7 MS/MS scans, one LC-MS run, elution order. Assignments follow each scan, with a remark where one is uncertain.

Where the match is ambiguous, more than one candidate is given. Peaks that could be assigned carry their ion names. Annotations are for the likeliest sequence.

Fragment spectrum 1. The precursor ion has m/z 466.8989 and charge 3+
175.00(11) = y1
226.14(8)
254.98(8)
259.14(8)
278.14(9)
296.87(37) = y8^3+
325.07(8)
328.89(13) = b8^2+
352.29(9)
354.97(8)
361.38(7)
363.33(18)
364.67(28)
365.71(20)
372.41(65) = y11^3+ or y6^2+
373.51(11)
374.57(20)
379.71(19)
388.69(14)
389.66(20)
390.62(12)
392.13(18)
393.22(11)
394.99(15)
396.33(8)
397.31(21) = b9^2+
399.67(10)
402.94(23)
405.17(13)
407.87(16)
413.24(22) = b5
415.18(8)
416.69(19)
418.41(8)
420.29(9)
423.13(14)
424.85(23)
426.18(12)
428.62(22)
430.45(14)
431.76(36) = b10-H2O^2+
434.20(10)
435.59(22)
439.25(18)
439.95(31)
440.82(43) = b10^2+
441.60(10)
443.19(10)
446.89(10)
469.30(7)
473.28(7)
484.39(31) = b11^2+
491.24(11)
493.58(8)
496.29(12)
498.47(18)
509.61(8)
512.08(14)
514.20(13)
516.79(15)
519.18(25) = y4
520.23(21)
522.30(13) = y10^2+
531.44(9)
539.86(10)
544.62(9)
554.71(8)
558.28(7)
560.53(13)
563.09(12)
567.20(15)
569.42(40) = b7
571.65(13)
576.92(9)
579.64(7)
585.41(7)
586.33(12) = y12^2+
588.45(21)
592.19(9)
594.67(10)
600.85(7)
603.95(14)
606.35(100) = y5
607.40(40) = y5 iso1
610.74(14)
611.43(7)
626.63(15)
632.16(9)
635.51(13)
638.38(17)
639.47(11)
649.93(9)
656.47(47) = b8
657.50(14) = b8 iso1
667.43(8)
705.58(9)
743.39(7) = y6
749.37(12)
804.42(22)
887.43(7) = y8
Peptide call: RAGAGVGSHSST[+27.9949]QR
How sure: favoured
Other candidates: RAGAGVGSHSS[+27.9949]TQR, outside chance; RAGAGVGSHS[+27.9949]STQR, outside chance
The site of the modification is ambiguous.

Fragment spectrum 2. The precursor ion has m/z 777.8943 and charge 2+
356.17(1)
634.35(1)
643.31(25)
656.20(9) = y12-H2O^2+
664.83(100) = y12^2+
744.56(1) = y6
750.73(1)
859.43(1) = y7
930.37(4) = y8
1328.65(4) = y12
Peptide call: IIPGSR[+0.9840]ADFSEAYK
How sure: uncertain

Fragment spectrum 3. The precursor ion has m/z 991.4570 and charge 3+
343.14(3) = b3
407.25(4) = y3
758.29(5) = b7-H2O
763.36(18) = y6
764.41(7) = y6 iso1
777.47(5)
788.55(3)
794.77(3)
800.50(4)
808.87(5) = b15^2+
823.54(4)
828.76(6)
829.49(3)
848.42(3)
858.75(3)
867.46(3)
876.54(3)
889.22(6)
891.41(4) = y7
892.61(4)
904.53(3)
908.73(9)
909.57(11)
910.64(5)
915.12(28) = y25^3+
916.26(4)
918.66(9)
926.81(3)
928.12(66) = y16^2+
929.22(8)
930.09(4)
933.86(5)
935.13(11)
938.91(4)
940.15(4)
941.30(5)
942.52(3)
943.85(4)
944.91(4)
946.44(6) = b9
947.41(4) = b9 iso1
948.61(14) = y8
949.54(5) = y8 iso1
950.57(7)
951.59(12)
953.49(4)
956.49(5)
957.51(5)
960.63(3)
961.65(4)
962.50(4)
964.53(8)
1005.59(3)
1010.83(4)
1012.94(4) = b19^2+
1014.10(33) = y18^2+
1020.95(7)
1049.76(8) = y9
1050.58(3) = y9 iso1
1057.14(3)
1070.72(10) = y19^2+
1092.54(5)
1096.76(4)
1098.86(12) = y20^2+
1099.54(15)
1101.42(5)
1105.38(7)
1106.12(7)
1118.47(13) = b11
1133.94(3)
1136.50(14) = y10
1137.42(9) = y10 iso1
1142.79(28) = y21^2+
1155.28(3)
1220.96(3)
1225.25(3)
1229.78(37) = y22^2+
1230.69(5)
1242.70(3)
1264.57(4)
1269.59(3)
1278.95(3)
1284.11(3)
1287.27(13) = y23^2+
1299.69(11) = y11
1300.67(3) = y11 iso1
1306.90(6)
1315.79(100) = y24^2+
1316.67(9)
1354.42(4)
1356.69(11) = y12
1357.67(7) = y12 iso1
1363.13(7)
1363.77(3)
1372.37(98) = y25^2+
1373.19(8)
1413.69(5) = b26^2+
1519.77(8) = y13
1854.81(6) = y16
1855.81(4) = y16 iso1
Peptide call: TQLGDC[+71.0371]SGIGDPTHYGYSTGQPC[+57.0215]VFIK
How sure: probable

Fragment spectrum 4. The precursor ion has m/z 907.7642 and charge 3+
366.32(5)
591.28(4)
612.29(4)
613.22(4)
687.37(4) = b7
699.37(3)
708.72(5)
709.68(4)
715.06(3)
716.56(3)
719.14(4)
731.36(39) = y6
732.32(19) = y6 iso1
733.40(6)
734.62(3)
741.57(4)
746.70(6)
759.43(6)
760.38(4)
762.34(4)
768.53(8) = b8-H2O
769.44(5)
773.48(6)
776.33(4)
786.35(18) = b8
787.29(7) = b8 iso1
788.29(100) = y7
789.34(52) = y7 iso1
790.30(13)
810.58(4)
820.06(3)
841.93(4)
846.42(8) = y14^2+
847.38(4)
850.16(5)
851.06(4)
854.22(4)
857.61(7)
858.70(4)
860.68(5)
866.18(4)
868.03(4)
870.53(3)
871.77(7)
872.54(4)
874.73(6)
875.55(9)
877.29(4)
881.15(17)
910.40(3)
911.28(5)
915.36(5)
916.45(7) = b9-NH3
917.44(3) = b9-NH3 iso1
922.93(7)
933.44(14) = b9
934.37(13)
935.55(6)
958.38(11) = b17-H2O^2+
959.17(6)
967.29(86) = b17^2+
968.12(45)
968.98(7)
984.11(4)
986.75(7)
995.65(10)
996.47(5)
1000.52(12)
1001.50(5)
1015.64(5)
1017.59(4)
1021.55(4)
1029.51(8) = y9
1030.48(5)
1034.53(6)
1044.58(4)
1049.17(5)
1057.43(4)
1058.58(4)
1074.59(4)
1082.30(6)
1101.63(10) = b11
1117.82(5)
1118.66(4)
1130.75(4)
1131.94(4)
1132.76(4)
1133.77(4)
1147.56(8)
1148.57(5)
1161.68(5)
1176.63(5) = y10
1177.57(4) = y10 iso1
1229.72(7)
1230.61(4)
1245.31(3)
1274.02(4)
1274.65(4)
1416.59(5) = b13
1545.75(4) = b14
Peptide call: ITGTNAEVM[+15.9949]PAQ[+0.9840]WEFQIGPC[+57.0215]EGIR
How sure: uncertain
Other candidates: ITGTNAEVM[+15.9949]PAQWEFQIGPC[+57.0215]EGIR picked at isotope +1, uncertain
The extra dalton could be deamidation or an isotope peak.

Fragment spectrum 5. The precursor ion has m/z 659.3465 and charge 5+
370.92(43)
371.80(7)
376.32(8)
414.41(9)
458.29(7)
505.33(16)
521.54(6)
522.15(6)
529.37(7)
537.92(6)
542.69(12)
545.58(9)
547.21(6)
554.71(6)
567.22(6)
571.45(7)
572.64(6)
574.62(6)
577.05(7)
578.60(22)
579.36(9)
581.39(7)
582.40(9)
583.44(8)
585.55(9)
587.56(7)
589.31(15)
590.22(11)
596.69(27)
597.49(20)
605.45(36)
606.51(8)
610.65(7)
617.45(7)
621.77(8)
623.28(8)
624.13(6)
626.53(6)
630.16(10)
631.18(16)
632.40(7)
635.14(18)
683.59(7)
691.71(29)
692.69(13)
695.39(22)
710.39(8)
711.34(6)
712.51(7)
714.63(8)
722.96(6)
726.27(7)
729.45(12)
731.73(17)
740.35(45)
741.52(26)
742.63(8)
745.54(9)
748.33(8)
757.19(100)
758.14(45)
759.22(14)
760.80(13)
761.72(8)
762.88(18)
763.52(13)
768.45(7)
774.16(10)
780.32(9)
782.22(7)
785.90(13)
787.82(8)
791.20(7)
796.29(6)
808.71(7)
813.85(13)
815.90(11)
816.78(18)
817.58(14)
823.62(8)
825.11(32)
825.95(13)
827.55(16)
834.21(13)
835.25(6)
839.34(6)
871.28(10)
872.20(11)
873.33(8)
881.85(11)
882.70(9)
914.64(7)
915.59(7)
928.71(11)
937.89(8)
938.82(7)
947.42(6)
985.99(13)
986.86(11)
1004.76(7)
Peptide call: no confident match

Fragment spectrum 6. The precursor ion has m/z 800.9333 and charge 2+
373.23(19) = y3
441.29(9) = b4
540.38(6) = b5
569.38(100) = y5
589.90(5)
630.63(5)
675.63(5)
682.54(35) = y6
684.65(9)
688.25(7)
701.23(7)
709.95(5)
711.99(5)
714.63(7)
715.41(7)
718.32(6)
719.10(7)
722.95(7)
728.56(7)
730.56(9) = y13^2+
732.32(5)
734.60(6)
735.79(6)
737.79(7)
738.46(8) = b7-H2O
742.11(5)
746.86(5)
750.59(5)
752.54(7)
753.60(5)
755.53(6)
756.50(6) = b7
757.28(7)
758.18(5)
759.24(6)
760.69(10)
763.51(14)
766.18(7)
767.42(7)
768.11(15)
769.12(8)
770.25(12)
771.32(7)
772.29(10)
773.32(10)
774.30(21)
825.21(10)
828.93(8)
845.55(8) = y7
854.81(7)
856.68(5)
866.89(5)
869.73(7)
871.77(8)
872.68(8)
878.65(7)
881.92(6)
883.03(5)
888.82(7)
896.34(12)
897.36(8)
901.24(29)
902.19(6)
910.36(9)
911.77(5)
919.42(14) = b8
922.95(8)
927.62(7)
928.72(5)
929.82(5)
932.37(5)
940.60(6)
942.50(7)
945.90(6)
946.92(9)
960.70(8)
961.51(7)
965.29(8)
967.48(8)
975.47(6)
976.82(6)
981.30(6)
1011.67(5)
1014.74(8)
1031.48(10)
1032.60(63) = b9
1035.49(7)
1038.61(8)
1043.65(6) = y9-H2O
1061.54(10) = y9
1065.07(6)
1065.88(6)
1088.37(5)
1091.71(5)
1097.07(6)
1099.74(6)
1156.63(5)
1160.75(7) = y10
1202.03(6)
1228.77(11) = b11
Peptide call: [+27.9949]-LLDAVDTYIPVPTR
How sure: probable

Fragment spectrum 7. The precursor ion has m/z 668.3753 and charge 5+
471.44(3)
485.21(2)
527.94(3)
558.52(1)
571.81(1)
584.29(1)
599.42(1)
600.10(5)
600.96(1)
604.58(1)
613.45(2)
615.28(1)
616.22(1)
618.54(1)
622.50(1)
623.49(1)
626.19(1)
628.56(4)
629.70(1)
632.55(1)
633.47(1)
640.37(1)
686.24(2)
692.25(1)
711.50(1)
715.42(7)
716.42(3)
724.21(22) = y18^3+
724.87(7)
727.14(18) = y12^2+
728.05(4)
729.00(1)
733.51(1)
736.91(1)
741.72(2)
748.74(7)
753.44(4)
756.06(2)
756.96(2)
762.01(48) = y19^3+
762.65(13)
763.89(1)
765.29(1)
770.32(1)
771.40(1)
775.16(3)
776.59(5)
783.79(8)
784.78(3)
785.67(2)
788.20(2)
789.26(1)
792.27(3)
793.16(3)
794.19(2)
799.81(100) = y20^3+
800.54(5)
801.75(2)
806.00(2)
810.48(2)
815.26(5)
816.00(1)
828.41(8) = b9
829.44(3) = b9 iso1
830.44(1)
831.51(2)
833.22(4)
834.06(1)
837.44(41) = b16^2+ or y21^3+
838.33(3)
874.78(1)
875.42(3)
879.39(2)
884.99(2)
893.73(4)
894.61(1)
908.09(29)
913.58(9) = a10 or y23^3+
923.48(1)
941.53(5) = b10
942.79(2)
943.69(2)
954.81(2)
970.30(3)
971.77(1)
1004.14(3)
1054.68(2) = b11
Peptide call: VAASTGIDLLLLDDFKLVINDLTYHVRPPK picked at isotope +1
How sure: uncertain
Other candidates: VAASTGIDLLLLDDFKLVIN[+0.9840]DLTYHVRPPK, outside chance
The extra dalton could be deamidation or an isotope peak.

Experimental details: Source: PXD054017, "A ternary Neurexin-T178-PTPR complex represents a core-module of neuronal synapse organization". The study covers Mus musculus and Rattus norvegicus. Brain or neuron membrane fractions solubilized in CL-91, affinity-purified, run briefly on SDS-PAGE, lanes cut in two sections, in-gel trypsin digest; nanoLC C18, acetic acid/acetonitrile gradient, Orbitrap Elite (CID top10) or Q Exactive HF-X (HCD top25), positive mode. The sample: material: brain membrane fraction; treatment: affinity purification with anti-NRX1-3; method: Orbitrap Elite, CID top10. The digesting enzyme was trypsin. Fragment masses are of low resolution, good to about 0.5 m/z.